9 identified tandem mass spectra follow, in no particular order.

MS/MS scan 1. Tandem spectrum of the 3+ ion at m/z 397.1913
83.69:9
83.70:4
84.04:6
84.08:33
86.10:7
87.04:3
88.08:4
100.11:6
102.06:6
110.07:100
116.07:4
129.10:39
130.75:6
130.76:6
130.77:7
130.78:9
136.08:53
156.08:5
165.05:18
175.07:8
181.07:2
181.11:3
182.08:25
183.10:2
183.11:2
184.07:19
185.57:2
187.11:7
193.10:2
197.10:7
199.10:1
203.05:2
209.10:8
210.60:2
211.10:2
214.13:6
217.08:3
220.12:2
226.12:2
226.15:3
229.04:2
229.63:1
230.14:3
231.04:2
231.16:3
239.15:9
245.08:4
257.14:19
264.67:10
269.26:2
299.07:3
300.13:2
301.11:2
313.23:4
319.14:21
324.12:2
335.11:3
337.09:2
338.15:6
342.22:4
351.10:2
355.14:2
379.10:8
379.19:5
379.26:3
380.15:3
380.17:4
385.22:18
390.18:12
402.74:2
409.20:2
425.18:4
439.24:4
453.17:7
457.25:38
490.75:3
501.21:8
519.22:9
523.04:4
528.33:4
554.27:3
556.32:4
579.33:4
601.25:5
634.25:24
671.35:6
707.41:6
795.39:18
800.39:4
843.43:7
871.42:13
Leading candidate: GRKDVDEAHY [99%]
Mods: none; Species: Homo sapiens
Labelled peaks:
* 182.08 = y1
* 319.14 = y2
* 390.18 = y3
* 519.22 = y4
* 634.25 = y5
* 214.13 = b2
* 342.22 = b3
* 457.25 = b4
* 556.32 = b5
* 671.35 = b6
* 800.39 = b7
* 871.42 = b8
* 501.21 = y4-H2O
* 197.10 = b2-NH3
* 439.24 = b4-H2O
* 220.12 = b4-H2O 2+
* 528.33 = a5
* 843.43 = a8
* 181.11 = internal AH-CO
* 209.10 = internal AH
* 217.08 = internal DE-CO
* 245.08 = internal DE
* 338.15 = internal EAH
* 453.17 = internal DEAH
* 84.04 = imm. E-H2O
* 84.08 = imm. K-NH3
* 102.06 = imm. E
* 110.07 = imm. H
* 136.08 = imm. Y

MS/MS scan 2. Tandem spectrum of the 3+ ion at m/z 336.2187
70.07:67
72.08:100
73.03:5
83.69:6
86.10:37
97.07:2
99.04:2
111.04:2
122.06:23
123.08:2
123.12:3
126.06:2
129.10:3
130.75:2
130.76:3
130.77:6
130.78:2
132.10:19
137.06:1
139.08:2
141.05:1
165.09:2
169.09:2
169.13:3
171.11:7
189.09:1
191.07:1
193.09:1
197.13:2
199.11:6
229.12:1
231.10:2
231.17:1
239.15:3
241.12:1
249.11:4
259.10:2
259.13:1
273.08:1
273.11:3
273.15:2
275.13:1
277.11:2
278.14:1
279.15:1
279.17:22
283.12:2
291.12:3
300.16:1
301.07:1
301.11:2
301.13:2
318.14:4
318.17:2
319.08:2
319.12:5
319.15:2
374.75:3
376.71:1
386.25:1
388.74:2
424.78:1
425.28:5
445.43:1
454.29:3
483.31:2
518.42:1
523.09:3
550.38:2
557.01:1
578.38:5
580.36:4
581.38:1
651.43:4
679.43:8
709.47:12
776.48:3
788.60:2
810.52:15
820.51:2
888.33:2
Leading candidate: VPTKRPPVL [99%]
Mods: none; Species: Homo sapiens
Labelled peaks:
* 132.10 = y1
* 231.17 = y2
* 425.28 = y4
* 581.38 = y5
* 709.47 = y6
* 810.52 = y7
* 454.29 = y8 2+
* 197.13 = b2
* 679.43 = b6
* 776.48 = b7
* 388.74 = b7 2+
* 169.13 = a2
* 651.43 = a6
* 171.11 = internal PT-CO
* 199.11 = internal PT
* 386.25 = internal TKR
* 483.31 = internal PTKR
* 580.36 = internal PTKRP
* 70.07 = imm. P
* 72.08 = imm. V
* 86.10 = imm. L/I

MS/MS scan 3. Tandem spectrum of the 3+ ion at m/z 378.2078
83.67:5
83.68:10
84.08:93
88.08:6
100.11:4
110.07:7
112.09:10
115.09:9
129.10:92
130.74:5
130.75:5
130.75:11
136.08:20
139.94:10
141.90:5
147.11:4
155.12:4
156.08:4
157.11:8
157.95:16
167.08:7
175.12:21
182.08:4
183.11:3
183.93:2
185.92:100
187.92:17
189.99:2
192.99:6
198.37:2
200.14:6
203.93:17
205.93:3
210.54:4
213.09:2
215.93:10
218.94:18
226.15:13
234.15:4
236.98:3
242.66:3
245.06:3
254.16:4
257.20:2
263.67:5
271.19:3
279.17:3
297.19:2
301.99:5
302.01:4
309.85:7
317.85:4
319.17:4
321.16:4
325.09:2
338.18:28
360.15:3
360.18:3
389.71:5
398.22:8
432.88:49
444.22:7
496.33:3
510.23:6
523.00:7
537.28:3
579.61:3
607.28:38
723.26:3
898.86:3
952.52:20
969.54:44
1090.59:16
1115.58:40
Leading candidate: RRGRPGDRY [90%]
Mods: none; Species: Homo sapiens
Labelled peaks:
* 182.08 = y1
* 338.18 = y2
* 510.23 = y4
* 607.28 = y5
* 157.11 = b2 2+
* 263.67 = b4 2+
* 398.22 = b7 2+
* 321.16 = y2-NH3
* 389.71 = b7-NH3 2+
* 112.09 = imm. R-NH3
* 136.08 = imm. Y

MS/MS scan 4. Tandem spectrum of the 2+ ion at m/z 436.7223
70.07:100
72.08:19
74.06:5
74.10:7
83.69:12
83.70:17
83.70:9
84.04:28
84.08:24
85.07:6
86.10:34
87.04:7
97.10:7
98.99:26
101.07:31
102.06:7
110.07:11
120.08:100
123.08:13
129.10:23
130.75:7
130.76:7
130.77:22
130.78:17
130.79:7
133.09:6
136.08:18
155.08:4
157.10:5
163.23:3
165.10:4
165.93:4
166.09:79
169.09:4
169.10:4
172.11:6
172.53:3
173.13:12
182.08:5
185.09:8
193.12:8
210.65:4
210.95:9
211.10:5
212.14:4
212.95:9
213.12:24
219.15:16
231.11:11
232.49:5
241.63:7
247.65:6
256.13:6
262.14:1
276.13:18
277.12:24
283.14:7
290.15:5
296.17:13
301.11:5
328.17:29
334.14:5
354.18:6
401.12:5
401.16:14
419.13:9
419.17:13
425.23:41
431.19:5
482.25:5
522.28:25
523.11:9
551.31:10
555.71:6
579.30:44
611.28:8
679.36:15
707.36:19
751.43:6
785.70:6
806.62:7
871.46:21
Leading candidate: GRGGPPGQF [98%]
Mods: none; Species: Homo sapiens
Labelled peaks:
* 166.09 = y1
* 328.17 = b4
* 425.23 = b5
* 213.12 = b5 2+
* 522.28 = b6
* 579.30 = b7
* 290.15 = b7 2+
* 707.36 = b8
* 354.18 = b8 2+
* 276.13 = y2-H2O
* 277.12 = y2-NH3
* 334.14 = y3-NH3
* 431.19 = y4-NH3
* 551.31 = a7
* 679.36 = a8
* 155.08 = internal GP
* 283.14 = internal PGQ
* 70.07 = imm. P
* 84.04 = imm. Q-NH3
* 101.07 = imm. Q
* 120.08 = imm. F

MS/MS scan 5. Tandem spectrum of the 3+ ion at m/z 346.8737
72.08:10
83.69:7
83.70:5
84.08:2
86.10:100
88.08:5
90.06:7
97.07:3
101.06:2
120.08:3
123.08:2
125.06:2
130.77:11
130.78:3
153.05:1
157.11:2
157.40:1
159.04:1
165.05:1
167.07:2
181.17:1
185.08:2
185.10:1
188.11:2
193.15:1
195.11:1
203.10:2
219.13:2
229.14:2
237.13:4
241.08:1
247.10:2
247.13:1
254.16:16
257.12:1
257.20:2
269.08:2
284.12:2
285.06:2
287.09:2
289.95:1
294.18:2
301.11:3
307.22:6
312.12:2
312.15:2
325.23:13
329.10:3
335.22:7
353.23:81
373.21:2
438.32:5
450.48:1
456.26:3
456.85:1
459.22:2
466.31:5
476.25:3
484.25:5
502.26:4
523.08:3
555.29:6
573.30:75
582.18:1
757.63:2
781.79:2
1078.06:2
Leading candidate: RPVLPRTEA [99%]
Mods: none
Labelled peaks:
* 90.06 = y1
* 476.25 = y4
* 573.30 = y5
* 254.16 = b2
* 353.23 = b3
* 466.31 = b4
* 459.22 = y4-NH3
* 555.29 = y5-H2O
* 237.13 = b2-NH3
* 335.22 = b3-H2O
* 325.23 = a3
* 438.32 = a4
* 484.25 = internal PRTE
* 72.08 = imm. V
* 86.10 = imm. L/I

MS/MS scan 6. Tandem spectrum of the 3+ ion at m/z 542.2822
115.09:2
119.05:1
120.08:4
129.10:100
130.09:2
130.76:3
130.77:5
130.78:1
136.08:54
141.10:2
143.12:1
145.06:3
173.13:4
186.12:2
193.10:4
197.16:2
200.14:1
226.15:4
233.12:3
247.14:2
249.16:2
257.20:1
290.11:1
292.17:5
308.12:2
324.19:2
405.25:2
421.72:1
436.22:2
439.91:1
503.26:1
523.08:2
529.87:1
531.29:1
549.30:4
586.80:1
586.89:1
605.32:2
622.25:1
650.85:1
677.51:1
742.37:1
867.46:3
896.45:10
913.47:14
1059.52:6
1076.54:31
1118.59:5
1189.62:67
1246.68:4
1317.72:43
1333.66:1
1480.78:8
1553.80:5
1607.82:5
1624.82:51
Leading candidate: SGYKIYPGHGRRYA [90%]
Mods: none; Species: Homo sapiens
Labelled peaks:
* 913.47 = y8
* 1076.54 = y9
* 1189.62 = y10
* 1317.72 = y11
* 439.91 = y11 3+
* 1480.78 = y12
* 145.06 = b2
* 308.12 = b3
* 436.22 = b4
* 549.30 = b5
* 605.32 = y5-NH3
* 742.37 = y6-NH3
* 896.45 = y8-NH3
* 1059.52 = y9-NH3
* 586.80 = y10-NH3 2+
* 650.85 = y11-NH3 2+
* 290.11 = b3-H2O
* 531.29 = b5-H2O
* 1624.82 = p
* 292.17 = internal YK
* 405.25 = internal YKI
* 136.08 = imm. Y

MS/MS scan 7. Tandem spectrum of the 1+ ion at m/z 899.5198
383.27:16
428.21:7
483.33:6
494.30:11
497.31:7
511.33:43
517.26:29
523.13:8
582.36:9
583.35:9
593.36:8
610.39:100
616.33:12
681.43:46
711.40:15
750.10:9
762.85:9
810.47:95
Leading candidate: ALVVQVAEA [95%]
Mods: none; Species: Homo sapiens
Labelled peaks:
* 517.26 = y5
* 616.33 = y6
* 383.27 = b4
* 511.33 = b5
* 610.39 = b6
* 681.43 = b7
* 810.47 = b8
* 494.30 = b5-NH3
* 593.36 = b6-NH3
* 483.33 = a5
* 428.21 = internal QVAE

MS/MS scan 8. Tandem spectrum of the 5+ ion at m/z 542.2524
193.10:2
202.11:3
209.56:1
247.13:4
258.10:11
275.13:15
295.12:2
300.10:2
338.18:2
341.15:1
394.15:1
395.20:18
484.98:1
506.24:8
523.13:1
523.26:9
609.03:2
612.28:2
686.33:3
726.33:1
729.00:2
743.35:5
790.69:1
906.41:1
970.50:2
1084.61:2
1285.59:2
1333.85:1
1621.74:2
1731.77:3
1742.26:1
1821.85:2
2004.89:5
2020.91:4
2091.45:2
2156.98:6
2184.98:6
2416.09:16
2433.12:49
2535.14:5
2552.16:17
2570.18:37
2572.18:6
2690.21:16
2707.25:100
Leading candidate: HHPQDRDRYYRNYYGYQGYR [90%]
Mods: none; Species: Homo sapiens
Labelled peaks:
* 338.18 = y2
* 395.20 = y3
* 523.26 = y4
* 686.33 = y5
* 743.35 = y6
* 906.41 = y7
* 1821.85 = y13
* 2433.12 = y18
* 2570.18 = y19
* 1285.59 = y19 2+
* 275.13 = b2
* 2184.98 = b16
* 729.00 = b16 3+
* 790.69 = b18 3+
* 506.24 = y4-NH3
* 726.33 = y6-NH3
* 2416.09 = y18-NH3
* 2552.16 = y19-H2O
* 1621.74 = b12-NH3
* 2004.89 = b15-NH3
* 247.13 = a2
* 2156.98 = a16
* 2707.25 = p
* 341.15 = internal PQD
* 612.28 = internal PQDRD

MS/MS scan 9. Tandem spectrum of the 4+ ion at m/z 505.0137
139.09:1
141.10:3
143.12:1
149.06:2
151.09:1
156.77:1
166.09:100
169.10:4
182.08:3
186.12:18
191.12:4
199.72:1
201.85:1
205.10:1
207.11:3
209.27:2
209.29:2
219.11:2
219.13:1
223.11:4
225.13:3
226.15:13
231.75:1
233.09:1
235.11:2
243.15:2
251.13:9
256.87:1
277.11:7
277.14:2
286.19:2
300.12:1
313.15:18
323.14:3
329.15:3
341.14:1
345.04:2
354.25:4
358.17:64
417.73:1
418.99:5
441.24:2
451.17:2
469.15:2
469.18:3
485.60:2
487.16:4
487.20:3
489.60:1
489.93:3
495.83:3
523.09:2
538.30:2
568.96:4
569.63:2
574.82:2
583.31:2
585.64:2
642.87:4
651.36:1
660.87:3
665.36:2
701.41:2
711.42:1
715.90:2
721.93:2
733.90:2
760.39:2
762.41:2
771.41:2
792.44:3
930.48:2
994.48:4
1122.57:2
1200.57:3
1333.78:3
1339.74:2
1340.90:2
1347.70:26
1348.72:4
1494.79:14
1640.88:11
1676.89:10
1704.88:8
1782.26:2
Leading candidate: GKGDPKKPRGKM[Oxidation]SSYAFF [90%]
Mods: oxidation on M12
Labelled peaks:
* 166.09 = y1
* 313.15 = y2
* 186.12 = b2
* 243.15 = b3
* 358.17 = b4
* 583.31 = b6
* 711.42 = b7
* 1704.88 = b16
* 568.96 = b16 3+
* 169.10 = b2-NH3
* 225.13 = b3-H2O
* 341.14 = b4-NH3
* 219.11 = b5-H2O 2+
* 1640.88 = b16-CH4SO
* 1676.89 = a16
* 207.11 = internal YA-CO
* 226.15 = internal PK
* 235.11 = internal YA
* 354.25 = internal PKK

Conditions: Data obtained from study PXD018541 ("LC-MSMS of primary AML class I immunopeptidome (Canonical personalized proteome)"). The sample derives from Homo sapiens. Protease treatment was omitted before the peptides were measured. Data were collected on Q Exactive HF.